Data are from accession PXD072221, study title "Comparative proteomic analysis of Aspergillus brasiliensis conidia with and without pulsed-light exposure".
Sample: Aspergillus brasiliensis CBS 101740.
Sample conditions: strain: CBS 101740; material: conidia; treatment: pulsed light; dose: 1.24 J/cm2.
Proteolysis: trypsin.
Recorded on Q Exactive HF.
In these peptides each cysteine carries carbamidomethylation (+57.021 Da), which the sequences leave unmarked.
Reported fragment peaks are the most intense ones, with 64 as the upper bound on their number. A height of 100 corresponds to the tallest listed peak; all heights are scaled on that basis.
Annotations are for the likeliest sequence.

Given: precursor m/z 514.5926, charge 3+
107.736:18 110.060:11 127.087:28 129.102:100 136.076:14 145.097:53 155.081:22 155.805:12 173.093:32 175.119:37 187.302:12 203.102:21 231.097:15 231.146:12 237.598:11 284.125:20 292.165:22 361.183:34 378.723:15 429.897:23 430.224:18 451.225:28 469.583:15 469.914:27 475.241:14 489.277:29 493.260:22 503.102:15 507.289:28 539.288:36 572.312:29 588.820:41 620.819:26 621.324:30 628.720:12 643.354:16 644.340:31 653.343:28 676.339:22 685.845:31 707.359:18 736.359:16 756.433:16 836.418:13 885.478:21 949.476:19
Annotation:
175.119	y1
361.183	y3
489.277	y4
949.476	y8
475.241	y8²⁺
539.288	y9²⁺
620.819	y10²⁺
173.093	b2
572.312	y5-CH4SO
643.354	y6-CH4SO
756.433	y7-CH4SO
885.478	y8-CH4SO
507.289	y9-CH4SO²⁺
588.820	y10-CH4SO²⁺
676.339	y11-H2O²⁺
155.081	b2-H2O
284.125	b3-H2O
145.097	a2
493.260	parent-CH4SO³⁺
136.076	imm Y
621.324	y10²⁺ M+1
Best candidate: ATEYKELAM[Oxidation]KGER
Confidence: 99%
Formula: C65H108N18O23S; From protein: Uncharacterized protein (ASPBRDRAFT_119451, A0A1L9USW0); Position in protein: 750-762; Taxon: Aspergillus brasiliensis; Observed mass: 1540.756 Da